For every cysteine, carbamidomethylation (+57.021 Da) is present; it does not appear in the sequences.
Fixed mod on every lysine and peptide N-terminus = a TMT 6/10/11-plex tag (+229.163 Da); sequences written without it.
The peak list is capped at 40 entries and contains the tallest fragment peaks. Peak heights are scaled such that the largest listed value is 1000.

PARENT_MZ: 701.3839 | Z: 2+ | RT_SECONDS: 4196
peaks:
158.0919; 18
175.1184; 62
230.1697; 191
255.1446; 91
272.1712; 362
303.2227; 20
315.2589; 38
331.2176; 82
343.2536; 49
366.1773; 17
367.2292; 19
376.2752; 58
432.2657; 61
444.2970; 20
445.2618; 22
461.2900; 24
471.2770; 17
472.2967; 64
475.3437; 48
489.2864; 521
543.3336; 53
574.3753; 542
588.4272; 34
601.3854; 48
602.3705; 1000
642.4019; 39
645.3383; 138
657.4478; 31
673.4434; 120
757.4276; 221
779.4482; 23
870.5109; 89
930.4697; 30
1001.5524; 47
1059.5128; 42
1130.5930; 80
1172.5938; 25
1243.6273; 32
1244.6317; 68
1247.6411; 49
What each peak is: 175.1184 = y1 +R; 272.1712 = y2 +P; 645.3383 = y5 +LME; 930.4697 = y8 +AVD; 1059.5128 = y9 +E; 343.2536 = b1 +L; 472.2967 = b2 +E; 543.3336 = b3 +A; 642.4019 = b4 +V; 757.4276 = b5 +D; 870.5109 = b6 +L; 1001.5524 = b7 +M; 1130.5930 = b8 +E; 158.0919 = y1-NH3; 255.1446 = y2-NH3; 315.2589 = a1; 444.2970 = a2; 230.1697 = whole tag
Putative IDs:
  LEAVDLMEPR [0.99]
Mods: only the fixed ones
Formula: C58[13C]4H105N14[15N]O19S
Theoretical neutral mass: 1400.7536 Da
Error: -0.3 ppm
Matched intensity: 36%
Backbone bonds with an ion: 9 of 9
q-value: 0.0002
Neutral mass: 1400.753 Da

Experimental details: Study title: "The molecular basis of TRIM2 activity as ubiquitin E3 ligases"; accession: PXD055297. Species in the dataset: Homo sapiens and Mus musculus. Conditions of this sample: method: TMT isobaric labelling, high pH reversed-phase fractionation, nanoLC-MS/MS DDA; fraction: fraction 10. The proteins were cleaved with trypsin. MS/MS fragmentation: HCD.